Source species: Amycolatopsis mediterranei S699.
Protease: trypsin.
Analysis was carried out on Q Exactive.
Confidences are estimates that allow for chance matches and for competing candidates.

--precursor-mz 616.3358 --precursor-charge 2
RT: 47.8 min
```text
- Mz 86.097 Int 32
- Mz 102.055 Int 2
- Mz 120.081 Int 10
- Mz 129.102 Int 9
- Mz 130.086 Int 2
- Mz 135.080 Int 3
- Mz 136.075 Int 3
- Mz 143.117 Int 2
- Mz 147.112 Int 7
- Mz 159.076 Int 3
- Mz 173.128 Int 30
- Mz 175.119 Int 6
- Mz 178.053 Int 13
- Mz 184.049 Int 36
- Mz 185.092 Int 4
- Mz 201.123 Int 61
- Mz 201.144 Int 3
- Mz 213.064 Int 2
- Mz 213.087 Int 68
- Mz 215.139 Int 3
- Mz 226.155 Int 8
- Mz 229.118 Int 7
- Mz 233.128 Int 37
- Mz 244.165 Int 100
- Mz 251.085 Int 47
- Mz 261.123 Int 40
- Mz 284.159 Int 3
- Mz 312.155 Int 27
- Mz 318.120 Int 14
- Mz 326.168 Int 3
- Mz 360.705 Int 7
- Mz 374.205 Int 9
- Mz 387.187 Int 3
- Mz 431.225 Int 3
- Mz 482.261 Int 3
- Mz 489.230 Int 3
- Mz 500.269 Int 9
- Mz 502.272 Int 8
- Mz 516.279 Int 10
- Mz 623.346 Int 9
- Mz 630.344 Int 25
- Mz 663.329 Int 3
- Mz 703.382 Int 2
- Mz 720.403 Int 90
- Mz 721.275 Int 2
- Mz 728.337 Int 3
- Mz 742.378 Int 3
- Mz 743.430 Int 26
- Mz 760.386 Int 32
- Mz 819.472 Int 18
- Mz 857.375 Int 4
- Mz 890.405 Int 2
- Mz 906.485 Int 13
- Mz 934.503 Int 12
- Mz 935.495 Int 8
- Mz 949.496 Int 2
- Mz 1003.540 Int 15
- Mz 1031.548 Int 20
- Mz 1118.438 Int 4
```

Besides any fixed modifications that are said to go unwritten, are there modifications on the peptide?
No, there is none to report.

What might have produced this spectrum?
DLPYIGTLDPK [high]

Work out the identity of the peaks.
86.10 immonium L/I, 129.10 y1-H2O, 130.09 y1-NH3, 136.08 immonium Y, 147.11 y1, 201.12 a2, 226.16 y2-H2O, 229.12 b2, 244.17 y2, 326.17 b3, 374.21 int LPY, 387.19 int GTLD, 431.23 int PYIG, 489.23 b4, 502.27 y9^2+, 630.34 y6, 742.38 b7-H2O, 743.43 y7, 760.39 b7, 906.49 y8, 1003.54 y9

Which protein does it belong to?
Hypoxanthine phosphoribosyltransferase (RAM_44910, A0A9R0P715), residues 169 to 179.

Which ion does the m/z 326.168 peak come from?
The signal at m/z 326.168 corresponds to b3, namely the first 3 residues (DLP), charge 1+.